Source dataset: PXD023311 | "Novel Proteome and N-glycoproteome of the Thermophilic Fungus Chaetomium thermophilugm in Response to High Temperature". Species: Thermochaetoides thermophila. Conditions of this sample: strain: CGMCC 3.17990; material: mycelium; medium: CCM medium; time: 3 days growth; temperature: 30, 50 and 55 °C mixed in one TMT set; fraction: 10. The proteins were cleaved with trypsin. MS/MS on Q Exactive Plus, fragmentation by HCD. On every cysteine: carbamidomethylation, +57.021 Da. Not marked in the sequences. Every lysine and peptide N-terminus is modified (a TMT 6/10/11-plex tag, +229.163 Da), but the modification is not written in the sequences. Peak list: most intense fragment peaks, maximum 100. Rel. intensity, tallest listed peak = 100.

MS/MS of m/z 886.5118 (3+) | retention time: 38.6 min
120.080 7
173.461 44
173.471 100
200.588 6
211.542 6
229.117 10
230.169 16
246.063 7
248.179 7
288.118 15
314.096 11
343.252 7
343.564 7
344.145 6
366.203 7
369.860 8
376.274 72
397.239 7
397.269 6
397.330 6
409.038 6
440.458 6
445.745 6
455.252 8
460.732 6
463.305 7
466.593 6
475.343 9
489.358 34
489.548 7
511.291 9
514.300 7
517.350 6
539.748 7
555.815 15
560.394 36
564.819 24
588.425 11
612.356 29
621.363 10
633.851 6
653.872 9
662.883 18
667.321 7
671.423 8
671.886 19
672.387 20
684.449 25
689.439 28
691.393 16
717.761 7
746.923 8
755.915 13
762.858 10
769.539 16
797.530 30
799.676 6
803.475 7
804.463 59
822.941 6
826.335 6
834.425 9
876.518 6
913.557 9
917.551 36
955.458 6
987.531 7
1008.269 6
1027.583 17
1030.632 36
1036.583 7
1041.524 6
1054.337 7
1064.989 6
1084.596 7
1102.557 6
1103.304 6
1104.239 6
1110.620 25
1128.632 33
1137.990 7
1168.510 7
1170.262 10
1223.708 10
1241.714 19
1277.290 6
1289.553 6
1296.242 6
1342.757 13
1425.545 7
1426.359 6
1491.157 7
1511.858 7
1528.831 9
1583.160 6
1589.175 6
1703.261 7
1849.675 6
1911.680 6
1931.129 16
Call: IIEVIDDTLTGEVLLDEALK
How sure: almost certain
Calculated monoisotopic mass: 2656.5192 Da
Precursor error: -2.1 ppm
Bond coverage: 15 of 19
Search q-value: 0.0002
Fragment ions:
- y1, 376.274
- y5, 804.463
- y6, 917.551
- y7, 1030.632
- y3, 560.394
- y2, 489.358
- b8, 1128.632
- b5, 797.530
- y4, 689.439
- b4, 684.449
- b8-H2O, 1110.620
- b9, 1241.714
- b7, 1027.583
- whole tag, 230.169
- a5, 769.539
- int(TGE), 288.118
- b10, 1342.757
- b9-H2O, 1223.708
- y9-NH3^2+, 621.363
- b12, 1528.831
- y4-H2O, 671.423
- b1, 343.252
- int(IDD), 344.145